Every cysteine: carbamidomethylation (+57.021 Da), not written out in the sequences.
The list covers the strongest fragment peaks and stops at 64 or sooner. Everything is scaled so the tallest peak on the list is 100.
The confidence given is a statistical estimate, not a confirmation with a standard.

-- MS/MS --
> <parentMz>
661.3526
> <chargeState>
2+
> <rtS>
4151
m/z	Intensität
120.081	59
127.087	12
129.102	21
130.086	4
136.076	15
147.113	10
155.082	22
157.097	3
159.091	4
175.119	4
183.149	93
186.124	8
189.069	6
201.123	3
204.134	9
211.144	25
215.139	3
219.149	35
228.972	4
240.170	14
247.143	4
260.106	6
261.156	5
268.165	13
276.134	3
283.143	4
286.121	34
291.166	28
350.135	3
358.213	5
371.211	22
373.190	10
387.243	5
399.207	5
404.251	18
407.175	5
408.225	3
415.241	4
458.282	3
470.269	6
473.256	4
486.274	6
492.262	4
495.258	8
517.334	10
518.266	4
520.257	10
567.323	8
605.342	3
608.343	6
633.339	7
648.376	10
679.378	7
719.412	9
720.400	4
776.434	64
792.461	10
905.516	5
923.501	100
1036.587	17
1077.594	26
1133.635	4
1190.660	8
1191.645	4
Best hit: MGPIFGAMLLSGK
Probability: 0.99
PTMs: none
Formula: C60H100N14O15S2
Calculated monoisotopic mass: 1320.6934 Da
Mass error: -2.1 ppm
Share of listed intensity explained: 75%
Neutral mass: 1320.691 Da
Order not shown by the fragments: none
Ion assignments:
ion	m/z
imm(F)	120.081
int GP-CO	127.087
y1-H2O	129.102
y1-NH3	130.086
y1	147.113
int GP	155.082
int PI-CO	183.149
y2-H2O	186.124
b2	189.069
int LS	201.123
y2	204.134
int PI	211.144
int GAM	260.106
int GPI	268.165
int FGA	276.134
b3	286.121
y3	291.166
int PIF	358.213
a4	371.211
int GAML	373.190
b4	399.207
y4	404.251
int FGAM	407.175
int PIFGA	486.274
y5	517.334
y11^2+	567.323
y6	648.376
y7	719.412
y8	776.434
y9	923.501
y10	1036.587
y11	1133.635
y12	1190.660

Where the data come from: Sample conditions: organism: Metallosphaera javensis and Candidatus Micrarchaeota ARM-1; material: whole cells; treatment: co-culture with symbiont ARM-1. Protein digestion was performed with trypsin. Recorded with HCD fragmentation (instrument: Orbitrap Exploris 480).